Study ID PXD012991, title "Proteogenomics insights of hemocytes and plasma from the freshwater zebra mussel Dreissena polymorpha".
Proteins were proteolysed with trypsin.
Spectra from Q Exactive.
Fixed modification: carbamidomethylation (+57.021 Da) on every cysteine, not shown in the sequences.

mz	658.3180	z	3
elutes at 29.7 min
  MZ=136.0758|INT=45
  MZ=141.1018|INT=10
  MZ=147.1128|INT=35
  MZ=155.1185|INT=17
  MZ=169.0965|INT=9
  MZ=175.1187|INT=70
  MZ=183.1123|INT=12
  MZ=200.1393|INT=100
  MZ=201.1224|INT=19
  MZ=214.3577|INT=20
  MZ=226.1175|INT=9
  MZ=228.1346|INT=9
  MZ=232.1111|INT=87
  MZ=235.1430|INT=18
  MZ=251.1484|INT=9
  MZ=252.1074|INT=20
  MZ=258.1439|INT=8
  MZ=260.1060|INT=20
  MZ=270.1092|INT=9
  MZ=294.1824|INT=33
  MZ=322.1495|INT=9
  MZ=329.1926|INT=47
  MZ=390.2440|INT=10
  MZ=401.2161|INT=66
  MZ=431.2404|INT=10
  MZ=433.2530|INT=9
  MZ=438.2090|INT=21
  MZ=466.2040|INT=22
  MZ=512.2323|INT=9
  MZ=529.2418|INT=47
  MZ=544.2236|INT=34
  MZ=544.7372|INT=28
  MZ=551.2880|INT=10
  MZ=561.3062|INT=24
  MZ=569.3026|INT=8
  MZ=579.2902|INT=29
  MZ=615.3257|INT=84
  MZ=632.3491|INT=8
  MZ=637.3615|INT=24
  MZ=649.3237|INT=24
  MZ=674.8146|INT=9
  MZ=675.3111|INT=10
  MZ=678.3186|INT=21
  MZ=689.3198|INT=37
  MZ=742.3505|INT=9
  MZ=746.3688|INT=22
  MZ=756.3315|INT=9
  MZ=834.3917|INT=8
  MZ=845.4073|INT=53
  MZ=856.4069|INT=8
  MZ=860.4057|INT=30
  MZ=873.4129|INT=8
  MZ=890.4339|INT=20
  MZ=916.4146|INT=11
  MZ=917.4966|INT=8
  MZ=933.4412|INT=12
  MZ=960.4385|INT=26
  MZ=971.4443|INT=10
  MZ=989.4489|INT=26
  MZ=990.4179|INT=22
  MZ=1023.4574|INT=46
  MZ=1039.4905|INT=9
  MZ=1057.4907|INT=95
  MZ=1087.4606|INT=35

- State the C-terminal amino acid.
  That is lysine (K).

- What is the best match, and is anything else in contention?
  VDNHLYNKENMPSHFK
Assignment confidence: confident, 99%

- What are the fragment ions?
  136.0758 -> imm Y; 147.1128 -> y1; 294.1824 -> y2; 322.1495 -> internal PSH; 431.2404 -> y3; 438.2090 -> a4; 466.2040 -> b4; 579.2902 -> b5; 615.3257 -> y5; 689.3198 -> y11-NH3(2+); 742.3505 -> b6; 746.3688 -> y6; 856.4069 -> b7; 860.4057 -> y7; 971.4443 -> y8-H2O; 989.4489 -> y8

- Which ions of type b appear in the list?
  b4, b5, b6 and b7.